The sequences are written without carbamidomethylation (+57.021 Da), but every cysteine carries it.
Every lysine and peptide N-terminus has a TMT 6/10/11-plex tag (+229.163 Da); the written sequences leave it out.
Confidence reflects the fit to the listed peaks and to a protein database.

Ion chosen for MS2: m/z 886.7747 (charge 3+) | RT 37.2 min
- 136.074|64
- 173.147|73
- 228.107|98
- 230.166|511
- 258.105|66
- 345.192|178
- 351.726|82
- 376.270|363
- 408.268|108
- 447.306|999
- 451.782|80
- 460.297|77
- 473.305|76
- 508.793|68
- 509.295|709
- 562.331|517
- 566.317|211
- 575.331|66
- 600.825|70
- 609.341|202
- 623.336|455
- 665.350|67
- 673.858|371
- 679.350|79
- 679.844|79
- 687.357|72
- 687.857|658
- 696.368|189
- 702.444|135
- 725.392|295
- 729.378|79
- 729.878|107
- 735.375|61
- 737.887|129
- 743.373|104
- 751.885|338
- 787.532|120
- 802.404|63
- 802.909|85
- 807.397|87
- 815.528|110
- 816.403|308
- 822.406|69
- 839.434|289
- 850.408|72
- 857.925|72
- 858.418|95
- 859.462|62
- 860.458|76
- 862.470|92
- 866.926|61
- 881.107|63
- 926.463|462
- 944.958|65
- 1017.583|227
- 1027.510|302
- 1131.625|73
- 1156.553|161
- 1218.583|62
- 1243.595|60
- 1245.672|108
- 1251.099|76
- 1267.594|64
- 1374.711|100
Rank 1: DKISDNNEQETSNYDAK
Probability correct: 99%
Modified residues: only the fixed ones | Formula: C103[13C]12H183N26[15N]3O42 | Intensity explained: 76% | Order taken from the database: none
Fragment matches: {"136.074": "immonium Y", "230.166": "intact tag", "258.105": "EQ internal", "345.192": "b1", "351.726": "b2^2+", "376.270": "y1", "408.268": "b3^2+", "447.306": "y2", "451.782": "b4^2+", "509.295": "b5^2+", "562.331": "y3", "566.317": "b6^2+", "623.336": "b7^2+", "679.350": "b8-NH3^2+", "687.857": "b8^2+", "702.444": "b2", "725.392": "y4", "743.373": "b9-NH3^2+", "751.885": "b9^2+", "787.532": "a3", "807.397": "b10-H2O^2+", "815.528": "b3", "816.403": "b10^2+", "822.406": "y5-NH3", "839.434": "y5", "857.925": "b11-H2O^2+", "858.418": "b11-NH3^2+", "866.926": "b11^2+", "881.107": "p-NH3^3+", "926.463": "y6", "1017.583": "b5", "1027.510": "y7", "1131.625": "b6", "1156.553": "y8", "1245.672": "b7", "1374.711": "b8"}

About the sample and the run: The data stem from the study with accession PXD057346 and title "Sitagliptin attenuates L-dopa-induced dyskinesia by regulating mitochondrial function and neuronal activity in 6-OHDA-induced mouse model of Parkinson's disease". The sample was taken from Mus musculus. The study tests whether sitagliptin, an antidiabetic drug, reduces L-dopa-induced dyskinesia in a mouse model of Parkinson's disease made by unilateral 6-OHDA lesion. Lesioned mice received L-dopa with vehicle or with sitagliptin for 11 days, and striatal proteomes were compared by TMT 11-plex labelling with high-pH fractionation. Sample details: run type: fraction series; material: striatum; mixed conditions: vehicle + L-dopa and sitagliptin + L-dopa; fraction: fraction 01. Proteolysis: trypsin. Measured on Orbitrap Exploris 240 (HCD).